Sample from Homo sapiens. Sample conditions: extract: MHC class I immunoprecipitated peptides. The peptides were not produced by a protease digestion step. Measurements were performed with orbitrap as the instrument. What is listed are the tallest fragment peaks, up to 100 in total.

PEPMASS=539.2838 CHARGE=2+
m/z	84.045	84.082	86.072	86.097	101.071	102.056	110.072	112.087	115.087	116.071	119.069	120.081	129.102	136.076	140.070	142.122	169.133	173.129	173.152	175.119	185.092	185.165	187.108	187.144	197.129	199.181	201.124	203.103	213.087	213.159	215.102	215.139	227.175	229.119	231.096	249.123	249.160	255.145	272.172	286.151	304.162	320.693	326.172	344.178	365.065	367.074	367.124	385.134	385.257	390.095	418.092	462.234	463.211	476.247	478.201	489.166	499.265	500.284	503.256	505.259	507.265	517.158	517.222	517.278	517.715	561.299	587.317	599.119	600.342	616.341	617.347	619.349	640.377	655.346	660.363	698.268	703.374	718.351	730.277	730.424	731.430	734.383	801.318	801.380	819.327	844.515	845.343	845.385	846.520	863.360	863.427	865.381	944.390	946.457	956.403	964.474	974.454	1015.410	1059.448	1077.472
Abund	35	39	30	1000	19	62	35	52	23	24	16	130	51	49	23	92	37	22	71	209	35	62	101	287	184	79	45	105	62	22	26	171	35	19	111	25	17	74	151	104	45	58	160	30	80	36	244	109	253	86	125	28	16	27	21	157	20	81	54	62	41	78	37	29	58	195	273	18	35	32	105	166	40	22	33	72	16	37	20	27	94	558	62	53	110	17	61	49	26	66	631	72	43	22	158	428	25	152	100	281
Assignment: ITEFSDIPR
Probability: 0.99
Mods: none
Calculated monoisotopic mass: 1076.5502 Da
Matched intensity: 53%
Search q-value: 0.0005
Protein match: Lamina-associated polypeptide 2, isoforms beta/gamma (TMPO, P42167)
Species: Homo sapiens
Order taken from the database: none
Interpreted peaks:
mz,ion
175.119,y(1)
272.172,y(2)
385.257,y(3)
500.284,y(4)
587.317,y(5)
734.383,y(6)
863.427,y(7)
964.474,y(8)
215.139,b(2)
344.178,b(3)
255.145,y(2)-17
946.457,y(8)-18
197.129,b(2)-18
326.172,b(3)-18
187.144,a(2)
201.124,internal DI-28
203.103,internal TE-28
213.087,internal TE-18
229.119,internal DI
231.096,internal TE
84.045,Imm-E-18
86.097,Imm-L/I
102.056,Imm-E
112.087,Imm-R-17
120.081,Imm-F